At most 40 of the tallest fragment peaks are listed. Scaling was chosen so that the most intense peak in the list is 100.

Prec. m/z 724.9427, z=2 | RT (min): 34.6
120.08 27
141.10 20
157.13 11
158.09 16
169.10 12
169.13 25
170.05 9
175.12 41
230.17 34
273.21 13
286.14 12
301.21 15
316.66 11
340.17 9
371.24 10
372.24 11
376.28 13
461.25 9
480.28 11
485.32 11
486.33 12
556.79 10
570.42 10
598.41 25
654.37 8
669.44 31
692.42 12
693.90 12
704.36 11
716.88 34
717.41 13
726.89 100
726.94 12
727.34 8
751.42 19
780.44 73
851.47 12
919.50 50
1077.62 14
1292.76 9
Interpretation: (+229.16)-AALLAPPSGAPVR
ID confidence: 99%
Next best: none found
Formula: C63[13C]4H114N17[15N]O17
Monoisotopic mass: 1447.8714 Da
Mass error: -0.4 ppm
Cleavages seen: 7 of 12
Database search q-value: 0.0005
Order taken from the database: P6-A10, P11-V12
Peak annotations:
120.08 27 unassigned
141.10 20 unassigned
157.13 11 unassigned
158.09 16 y1-NH3
169.10 12 unassigned
169.13 25 unassigned
170.05 9 unassigned
175.12 41 y1
230.17 34 intact tag
273.21 13 a1
286.14 12 unassigned
301.21 15 b1
316.66 11 unassigned
340.17 9 unassigned
371.24 10 y3
372.24 11 b2
376.28 13 unassigned
461.25 9 unassigned
480.28 11 unassigned
485.32 11 b3
486.33 12 unassigned
556.79 10 unassigned
570.42 10 unassigned
598.41 25 b4
654.37 8 unassigned
669.44 31 b5
692.42 12 unassigned
693.90 12 unassigned
704.36 11 unassigned
716.88 34 unassigned
717.41 13 unassigned
726.89 100 unassigned
726.94 12 unassigned
727.34 8 unassigned
751.42 19 unassigned
780.44 73 y8
851.47 12 y9
919.50 50 unassigned
1077.62 14 y11
1292.76 9 unassigned

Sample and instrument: EVs isolated from culture medium; proteins extracted with an exosome protein kit, reduced with DTT, alkylated with iodoacetamide, trypsin digested, C18 desalted, TMT labelled, HPLC fractionated, LC-MS/MS, MaxQuant. Conditions of this sample: organism: Haematococcus pluvialis; material: extracellular vesicles from culture medium; treatment: high light (350 µmol/m2/s) and sodium acetate (45 mM) stress; extract: exosome protein extraction kit, tryptic peptides; method: TMT labelling, HPLC fractionation, LC-MS/MS. Protease for the digest: trypsin.